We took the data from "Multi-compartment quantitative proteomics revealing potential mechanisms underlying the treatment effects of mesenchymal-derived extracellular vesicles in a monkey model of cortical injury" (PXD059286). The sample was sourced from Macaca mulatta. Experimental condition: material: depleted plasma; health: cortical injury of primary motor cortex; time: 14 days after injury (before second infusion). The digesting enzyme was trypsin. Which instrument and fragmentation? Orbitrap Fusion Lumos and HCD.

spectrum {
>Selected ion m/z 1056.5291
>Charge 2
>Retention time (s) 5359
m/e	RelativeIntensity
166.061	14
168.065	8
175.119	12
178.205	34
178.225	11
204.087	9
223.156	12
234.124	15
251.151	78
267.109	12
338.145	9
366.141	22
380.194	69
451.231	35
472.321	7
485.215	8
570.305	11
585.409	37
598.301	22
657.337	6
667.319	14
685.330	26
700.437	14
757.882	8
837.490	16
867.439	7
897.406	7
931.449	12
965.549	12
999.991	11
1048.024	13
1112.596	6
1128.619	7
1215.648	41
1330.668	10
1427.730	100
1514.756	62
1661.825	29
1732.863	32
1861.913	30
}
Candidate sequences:
- LHEAFSPDSYQHDLALLR - 0.99
Chemical formula: C95H142N26O29 | Precursor mass error: +0.0 ppm | Intensity explained: 86% | Bond coverage: 15 of 17 | Precursor neutral mass: 2111.044 Da
Ions assigned:
y_1: 175.119
y_4: 472.321
y_5: 585.409
y_6: 700.437
y_7: 837.490
y_8: 965.549
y_9: 1128.619
y_10: 1215.648
y_11: 1330.668
y_12: 1427.730
y_13: 1514.756
y_13^2+: 757.882
y_14: 1661.825
y_15: 1732.863
y_16: 1861.913
y_16^2+: 931.449
y_17^2+: 999.991
b_2: 251.151
b_3: 380.194
b_4: 451.231
b_5: 598.301
b_6: 685.330
b_8: 897.406
y_11-NH3^2+: 657.337
b_6-H2O: 667.319
a_2: 223.156
a_5: 570.305
precursor-NH3^2+: 1048.024
HE internal: 267.109
HEA internal: 338.145
HEAF internal: 485.215